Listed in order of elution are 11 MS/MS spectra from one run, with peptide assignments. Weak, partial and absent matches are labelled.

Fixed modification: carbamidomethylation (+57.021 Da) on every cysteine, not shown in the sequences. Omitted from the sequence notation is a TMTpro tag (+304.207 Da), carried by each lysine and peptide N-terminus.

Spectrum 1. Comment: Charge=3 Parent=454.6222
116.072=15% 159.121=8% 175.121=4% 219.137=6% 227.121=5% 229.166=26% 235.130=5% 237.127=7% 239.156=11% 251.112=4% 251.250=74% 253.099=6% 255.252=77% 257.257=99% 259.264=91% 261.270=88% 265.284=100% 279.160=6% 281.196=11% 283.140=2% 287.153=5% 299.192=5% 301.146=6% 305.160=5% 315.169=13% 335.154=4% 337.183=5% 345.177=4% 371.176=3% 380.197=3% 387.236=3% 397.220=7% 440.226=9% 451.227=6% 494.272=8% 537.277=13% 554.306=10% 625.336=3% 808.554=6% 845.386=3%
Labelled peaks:
175.121: y(1) +R
554.306: y(5)
625.336: y(6) +A
808.554: b(2) +KA
440.226: y(4)-NH3
537.277: y(5)-NH3
Putative peptide: KAPPQGR
Posterior probability: 0.90
Not ruled out: none
Modifications: only the fixed ones
Mass error: +0.8 ppm
Species: Cricetulus griseus
Neutral mass: 1360.845 Da

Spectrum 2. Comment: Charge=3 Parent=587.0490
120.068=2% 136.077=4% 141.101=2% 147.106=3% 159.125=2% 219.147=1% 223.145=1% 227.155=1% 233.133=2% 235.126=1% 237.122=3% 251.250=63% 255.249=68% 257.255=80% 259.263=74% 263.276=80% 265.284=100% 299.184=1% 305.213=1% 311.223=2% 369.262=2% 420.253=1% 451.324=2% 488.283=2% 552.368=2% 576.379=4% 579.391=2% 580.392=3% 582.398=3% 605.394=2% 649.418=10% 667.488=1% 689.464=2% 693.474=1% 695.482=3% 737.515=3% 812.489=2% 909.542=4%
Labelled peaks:
451.324: y(1) +K
552.368: y(2) +T
649.418: y(3) +P
812.489: y(4) +Y
909.542: y(5) +P
737.515: b(1) +K
369.262: b(1)++
136.077: imm Y
305.213: intact tag
Putative peptide: KIPYPTK
Posterior probability: 0.90
Not ruled out: none
Modifications: only the fixed ones
Mass error: +1.5 ppm
Neutral mass: 1758.125 Da

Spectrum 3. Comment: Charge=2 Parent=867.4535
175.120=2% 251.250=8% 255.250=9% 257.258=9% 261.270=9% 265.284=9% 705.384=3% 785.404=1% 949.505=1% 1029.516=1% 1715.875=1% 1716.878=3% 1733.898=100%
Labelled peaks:
175.120: y(1) +R
785.404: y(6)
1029.516: y(8) +PF
705.384: b(5)
949.505: b(7) +PF
1733.898: parent
Putative peptide: ASNGAPFPWNNVR
Posterior probability: 0.90
Not ruled out: none
Modifications: only the fixed ones
Mass error: -2.6 ppm
Species: Cricetulus griseus
Neutral mass: 1732.892 Da

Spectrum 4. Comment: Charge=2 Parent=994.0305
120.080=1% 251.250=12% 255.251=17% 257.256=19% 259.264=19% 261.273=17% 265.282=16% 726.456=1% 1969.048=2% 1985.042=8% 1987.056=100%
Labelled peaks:
726.456: y(4)
1987.056: parent
120.080: imm F
Putative peptide: SLCGYQTFFAGK
Posterior probability: 0.60
Not ruled out: none
Neutral mass: 1986.046 Da

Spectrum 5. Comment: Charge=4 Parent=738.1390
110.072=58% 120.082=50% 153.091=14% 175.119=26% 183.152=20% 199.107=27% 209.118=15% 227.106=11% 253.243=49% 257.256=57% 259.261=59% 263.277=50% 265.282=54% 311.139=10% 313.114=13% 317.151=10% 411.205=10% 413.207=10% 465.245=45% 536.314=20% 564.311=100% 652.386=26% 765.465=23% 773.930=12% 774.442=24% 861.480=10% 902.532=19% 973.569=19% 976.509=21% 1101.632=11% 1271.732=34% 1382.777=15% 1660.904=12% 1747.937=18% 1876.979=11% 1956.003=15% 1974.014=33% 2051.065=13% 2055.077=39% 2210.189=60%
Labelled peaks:
175.119: y(1) +R
652.386: y(5)
765.465: y(6) +L
902.532: y(7) +H
973.569: y(8) +A
1101.632: y(9) +Q
1271.732: y(11) +GL
773.930: y(13)++ +FQ
1660.904: y(14) +N
1747.937: y(15) +S
1876.979: y(16) +E
1974.014: y(17) +P
465.245: b(1) +C
564.311: b(2) +V
774.442: b(4) +PL
861.480: b(5) +S
976.509: b(6) +D
1382.777: y(12)-NH3
1956.003: y(17)-H2O
536.314: a(2)
110.072: imm H
120.082: imm F
Putative peptide: CVPLSDPESNFQGLQAHLLQHVR
Posterior probability: 0.99
Not ruled out: none
Modifications: only the fixed ones
Mass error: +0.6 ppm
Neutral mass: 2948.527 Da

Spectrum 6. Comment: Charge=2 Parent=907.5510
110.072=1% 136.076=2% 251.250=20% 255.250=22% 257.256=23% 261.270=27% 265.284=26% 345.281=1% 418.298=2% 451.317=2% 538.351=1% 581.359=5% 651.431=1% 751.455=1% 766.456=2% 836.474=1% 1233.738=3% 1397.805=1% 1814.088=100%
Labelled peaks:
451.317: y(1) +K
651.431: y(3) +TV
766.456: y(4) +D
1233.738: y(9)
418.298: b(1) +L
581.359: b(2) +Y
836.474: b(5) +PSA
1814.088: parent
136.076: imm Y
Putative peptide: LYPSAVLDTVK
Posterior probability: 0.90
Not ruled out: none
Modifications: only the fixed ones
Mass error: +1.6 ppm
Species: Cricetulus griseus
Neutral mass: 1813.087 Da

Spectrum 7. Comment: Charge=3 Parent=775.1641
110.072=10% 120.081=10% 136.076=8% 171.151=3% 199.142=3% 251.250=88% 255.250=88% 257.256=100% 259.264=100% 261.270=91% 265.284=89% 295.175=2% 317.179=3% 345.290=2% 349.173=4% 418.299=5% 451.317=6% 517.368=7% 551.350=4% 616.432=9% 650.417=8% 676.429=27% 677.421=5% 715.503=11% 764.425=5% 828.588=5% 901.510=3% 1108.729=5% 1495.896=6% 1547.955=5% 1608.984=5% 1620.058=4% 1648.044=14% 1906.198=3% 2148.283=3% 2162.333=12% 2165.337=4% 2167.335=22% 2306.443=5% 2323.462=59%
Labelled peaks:
451.317: y(1) +K
676.429: y(3) +PQ
1108.729: y(4) +K
1495.896: y(7) +CNL
1608.984: y(8) +L
1906.198: y(11) +VVV
418.299: b(1) +L
517.368: b(2) +V
616.432: b(3) +V
715.503: b(4) +V
828.588: b(5) +L
1648.044: b(9)
1620.058: a(9)
2323.462: parent
Putative peptide: LVVVLCNLKPQK
Posterior probability: 0.90
Not ruled out: none
Modifications: only the fixed ones
Mass error: +2.7 ppm
Neutral mass: 2322.470 Da

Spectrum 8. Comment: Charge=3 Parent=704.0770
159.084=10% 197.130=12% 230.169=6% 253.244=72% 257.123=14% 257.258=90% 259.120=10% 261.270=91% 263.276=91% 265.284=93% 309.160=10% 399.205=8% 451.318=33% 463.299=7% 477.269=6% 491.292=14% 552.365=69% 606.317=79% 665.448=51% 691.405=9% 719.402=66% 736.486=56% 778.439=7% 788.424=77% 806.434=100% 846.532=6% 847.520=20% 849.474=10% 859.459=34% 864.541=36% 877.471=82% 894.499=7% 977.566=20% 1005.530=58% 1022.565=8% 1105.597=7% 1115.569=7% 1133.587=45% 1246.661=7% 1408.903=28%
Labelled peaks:
451.318: y(1) +K
552.365: y(2) +T
665.448: y(3) +L
736.486: y(4) +A
864.541: y(5) +Q
491.292: b(1) +W
606.317: b(2) +D
719.402: b(3) +L
806.434: b(4) +S
877.471: b(5) +A
1005.530: b(6) +Q
1133.587: b(7) +Q
1246.661: b(8) +I
846.532: y(5)-H2O
847.520: y(5)-NH3
788.424: b(4)-H2O
859.459: b(5)-H2O
1115.569: b(7)-H2O
463.299: a(1)
691.405: a(3)
778.439: a(4)
849.474: a(5)
1105.597: a(7)
257.123: internal QQ
Putative peptide: WDLSAQQIQALTK
Posterior probability: 0.99
Not ruled out: none
Modifications: only the fixed ones
Mass error: +0.6 ppm
Neutral mass: 2109.209 Da

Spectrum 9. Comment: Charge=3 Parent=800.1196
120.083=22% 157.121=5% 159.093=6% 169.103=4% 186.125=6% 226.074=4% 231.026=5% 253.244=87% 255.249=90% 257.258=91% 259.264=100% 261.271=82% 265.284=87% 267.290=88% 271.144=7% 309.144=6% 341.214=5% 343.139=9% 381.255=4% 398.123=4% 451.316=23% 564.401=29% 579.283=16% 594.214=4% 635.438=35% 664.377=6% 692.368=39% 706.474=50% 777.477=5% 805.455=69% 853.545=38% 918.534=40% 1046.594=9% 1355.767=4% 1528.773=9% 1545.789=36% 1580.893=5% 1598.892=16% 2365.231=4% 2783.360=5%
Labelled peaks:
451.316: y(1) +K
564.401: y(2) +I
635.438: y(3) +A
706.474: y(4) +A
853.545: y(5) +F
579.283: b(2) +NC
692.368: b(3) +I
805.455: b(4) +I
918.534: b(5) +I
1046.594: b(6) +Q
1545.789: b(11)
1528.773: b(11)-NH3
664.377: a(3)
Putative peptide: NCIIIQNGDNVFAAIK
Posterior probability: 0.99
Not ruled out: none
Modifications: only the fixed ones
Mass error: +1.4 ppm
Neutral mass: 2397.337 Da

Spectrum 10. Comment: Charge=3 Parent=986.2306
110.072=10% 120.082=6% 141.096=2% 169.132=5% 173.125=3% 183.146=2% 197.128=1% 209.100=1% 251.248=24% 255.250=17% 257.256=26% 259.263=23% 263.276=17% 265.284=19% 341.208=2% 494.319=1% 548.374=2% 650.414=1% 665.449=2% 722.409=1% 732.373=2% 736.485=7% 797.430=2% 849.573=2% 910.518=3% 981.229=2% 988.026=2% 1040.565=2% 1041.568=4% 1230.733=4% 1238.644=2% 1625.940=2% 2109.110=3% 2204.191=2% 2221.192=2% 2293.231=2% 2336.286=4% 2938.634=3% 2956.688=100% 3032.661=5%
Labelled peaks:
665.449: y(3) +TIK
736.485: y(4) +A
849.573: y(5) +I
1230.733: y(8) +PFH
797.430: b(4)
910.518: b(5) +I
1041.568: b(6) +M
2221.192: b(17)
2956.688: parent
110.072: imm H
120.082: imm F
Putative peptide: YETVIMPVFGIATPFHIATIK
Posterior probability: 0.90
Not ruled out: none
Modifications: only the fixed ones
Mass error: -3.2 ppm
Neutral mass: 2955.670 Da

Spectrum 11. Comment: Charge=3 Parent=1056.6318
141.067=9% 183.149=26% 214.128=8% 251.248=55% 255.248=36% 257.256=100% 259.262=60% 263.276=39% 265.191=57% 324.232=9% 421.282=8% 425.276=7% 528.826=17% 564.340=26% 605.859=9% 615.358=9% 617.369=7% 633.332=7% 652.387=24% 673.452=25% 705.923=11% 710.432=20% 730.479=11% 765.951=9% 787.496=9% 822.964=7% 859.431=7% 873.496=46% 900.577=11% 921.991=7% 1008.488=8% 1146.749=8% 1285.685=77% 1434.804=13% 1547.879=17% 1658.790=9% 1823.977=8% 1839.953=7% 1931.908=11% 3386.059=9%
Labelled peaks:
710.432: y(4)
873.496: y(5) +Y
705.923: y(10)++
673.452: b(4)
787.496: b(5) +N
900.577: b(6) +I
1547.879: b(13)
Putative peptide: GVIVNISSATGMLPIPLLTIYSATK
Posterior probability: 0.90
Not ruled out: none
Modifications: only the fixed ones
Mass error: +6.3 ppm
Species: Cricetulus griseus
Neutral mass: 3166.874 Da

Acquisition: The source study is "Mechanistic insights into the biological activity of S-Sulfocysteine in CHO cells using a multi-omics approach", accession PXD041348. Organism of origin: Cricetulus griseus. Experimental condition: run type: fraction series; strain: CHO-K1 GS; material: cells; extract: tryptic peptides, high pH reversed-phase fraction; fraction: fraction 4. The proteins had been digested by trypsin. Acquisition was done on timsTOF Pro.